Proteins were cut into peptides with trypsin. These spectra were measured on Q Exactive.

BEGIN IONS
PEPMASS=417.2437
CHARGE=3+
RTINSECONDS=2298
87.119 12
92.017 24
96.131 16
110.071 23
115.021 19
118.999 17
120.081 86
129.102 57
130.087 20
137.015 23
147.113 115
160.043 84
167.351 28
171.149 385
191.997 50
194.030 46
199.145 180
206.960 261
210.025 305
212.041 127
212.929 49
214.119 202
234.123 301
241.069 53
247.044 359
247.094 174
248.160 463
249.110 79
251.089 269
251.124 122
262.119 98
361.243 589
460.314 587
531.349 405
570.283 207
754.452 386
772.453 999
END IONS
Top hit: VVNFGTTAVITK [very high]
Molecular formula: C57H96N14O17
Explained intensity: 62%
Bond coverage: 6 of 11
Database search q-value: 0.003
Precursor neutral mass: 1248.709 Da
Explained peaks: y1+ at 147.113, y2+ at 248.160, y3+ at 361.243, y4+ at 460.314, y5+ at 531.349, b2+ at 199.145, y1-H2O+ at 129.102, y1-NH3+ at 130.087, y8-H2O+ at 772.453, a2+ at 171.149, internal VN at 214.119, internal NF-CO at 234.123, internal NF at 262.119, F immonium at 120.081